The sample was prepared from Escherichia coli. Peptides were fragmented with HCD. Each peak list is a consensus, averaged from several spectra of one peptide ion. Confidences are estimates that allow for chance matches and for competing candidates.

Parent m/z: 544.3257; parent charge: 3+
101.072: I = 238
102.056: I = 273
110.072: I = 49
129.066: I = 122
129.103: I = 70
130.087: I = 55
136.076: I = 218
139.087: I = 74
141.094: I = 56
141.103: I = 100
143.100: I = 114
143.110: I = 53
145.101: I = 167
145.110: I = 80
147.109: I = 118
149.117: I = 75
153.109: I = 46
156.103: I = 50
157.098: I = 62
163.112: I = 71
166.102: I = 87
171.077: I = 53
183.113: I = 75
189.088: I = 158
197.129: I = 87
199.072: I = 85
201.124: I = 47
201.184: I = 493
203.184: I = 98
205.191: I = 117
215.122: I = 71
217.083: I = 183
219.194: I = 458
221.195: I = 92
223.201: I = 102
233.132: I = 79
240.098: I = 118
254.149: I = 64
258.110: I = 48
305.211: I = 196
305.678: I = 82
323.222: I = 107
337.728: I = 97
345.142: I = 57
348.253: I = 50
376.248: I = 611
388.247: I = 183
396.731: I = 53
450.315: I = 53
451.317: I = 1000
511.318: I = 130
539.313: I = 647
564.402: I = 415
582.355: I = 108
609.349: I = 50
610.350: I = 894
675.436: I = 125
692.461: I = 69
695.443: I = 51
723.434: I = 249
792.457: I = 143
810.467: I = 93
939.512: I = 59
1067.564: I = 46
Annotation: imm. Q at 101.072, imm. E at 102.056, imm. Y at 136.076, internal LS-H2O at 183.113, internal SE-CO at 189.088, internal SE-H2O at 199.072, internal LS at 201.124, internal SE at 217.083, internal EQ-H2O at 240.098, internal EQ at 258.110, tag ion at 305.211, internal SEQ at 345.142, a1 at 348.253, b1 at 376.248, y1 at 451.317, y6²⁺ at 511.318, b2 at 539.313, y2 at 564.402, a3 at 582.355, b3 at 610.350, y3-NH3 at 675.436, y3 at 692.461, a4 at 695.443, b4 at 723.434, b5-H2O at 792.457, b5 at 810.467, b6 at 939.512, b7 at 1067.564
Sequence: [iTRAQ8plex]-AYALSEQLK[iTRAQ8plex] (confident)
Explained intensity: 63%
Backbone bonds with an ion: 8 of 8
Protein's organism: Escherichia coli
Order not fixed by the main ion series: none